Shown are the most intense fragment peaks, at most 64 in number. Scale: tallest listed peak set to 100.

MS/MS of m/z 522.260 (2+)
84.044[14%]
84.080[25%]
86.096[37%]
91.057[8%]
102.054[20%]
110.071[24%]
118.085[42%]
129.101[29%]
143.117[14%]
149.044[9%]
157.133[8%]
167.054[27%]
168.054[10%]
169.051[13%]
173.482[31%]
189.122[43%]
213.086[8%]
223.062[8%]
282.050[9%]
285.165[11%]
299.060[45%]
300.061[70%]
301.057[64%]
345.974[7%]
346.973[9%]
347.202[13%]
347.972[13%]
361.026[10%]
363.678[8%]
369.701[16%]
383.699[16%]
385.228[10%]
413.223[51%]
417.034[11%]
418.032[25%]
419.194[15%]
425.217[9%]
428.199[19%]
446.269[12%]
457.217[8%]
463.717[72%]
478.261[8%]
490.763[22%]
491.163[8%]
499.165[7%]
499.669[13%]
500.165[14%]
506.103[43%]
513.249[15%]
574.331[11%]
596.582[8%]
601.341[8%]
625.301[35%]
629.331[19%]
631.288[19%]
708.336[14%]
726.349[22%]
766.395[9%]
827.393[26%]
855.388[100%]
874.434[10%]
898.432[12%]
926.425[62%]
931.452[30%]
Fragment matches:
y1	118.085
y2	189.122
y6	631.288
b2	285.165
b3	413.223
b5	625.301
b6	726.349
b6++	363.678
b7	855.388
b7++	428.199
b8	926.425
b8++	463.717
b6-H2O	708.336
b7-H2O++	419.194
a3	385.228
a7	827.393
a8	898.432
precursor-H2O++	513.249
immonium E-H2O	84.044
immonium E	102.054
Leading candidate: RQQPDTEAV
Conf.: near certain
Theoretical neutral mass: 1042.5043 Da; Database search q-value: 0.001; Precursor neutral mass: 1042.505 Da; Residues whose order the peaks leave open: R1-Q2, P4-D5

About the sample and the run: Biological source: Homo sapiens. The samples were not digested with a protease. Fragmentation was carried out by HCD, with Orbitrap Fusion as the instrument.